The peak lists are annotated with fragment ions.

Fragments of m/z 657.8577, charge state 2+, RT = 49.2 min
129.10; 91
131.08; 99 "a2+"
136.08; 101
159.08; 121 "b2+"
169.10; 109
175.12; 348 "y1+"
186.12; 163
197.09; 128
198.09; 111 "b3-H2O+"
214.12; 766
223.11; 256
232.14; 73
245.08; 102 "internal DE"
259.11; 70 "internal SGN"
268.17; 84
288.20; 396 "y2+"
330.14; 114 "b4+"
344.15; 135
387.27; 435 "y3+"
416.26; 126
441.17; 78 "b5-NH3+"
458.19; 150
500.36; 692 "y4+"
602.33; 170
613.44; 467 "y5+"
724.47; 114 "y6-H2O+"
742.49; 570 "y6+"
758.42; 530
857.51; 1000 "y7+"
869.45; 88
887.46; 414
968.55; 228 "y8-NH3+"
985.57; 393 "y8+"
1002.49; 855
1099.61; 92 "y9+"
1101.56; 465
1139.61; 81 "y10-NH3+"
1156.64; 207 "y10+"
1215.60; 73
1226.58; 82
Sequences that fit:
1) ASGNQDEILVIR (99%)
Modifications: none; Calculated monoisotopic mass: 1313.6939 Da; Bonds covered: 10 of 11; Source protein: Dynamin-1 (DNM1, A0A6J2ETG5); Position in protein: 511-522; Taxon: Zalophus californianus; Measured neutral mass: 1313.701 Da; Order not shown by the fragments: A1-S2
Probably co-isolated: VNVDEVGGEALGR, 2+, precursor 657.84. Ions: b2+ = 214.12, y2+ = 232.14, y4+ = 416.26, y6+ = 602.33, y8+ = 758.42, y9+ = 887.46, y10+ = 1002.49, y11+ = 1101.56, y12+ = 1215.60

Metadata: The sample was obtained from Zalophus californianus. Experimental condition: material: cerebrospinal fluid; setting: stranded animals in rehabilitation, collected post-mortem. Proteins were cut into peptides with trypsin. The instrument used was Orbitrap Fusion Lumos.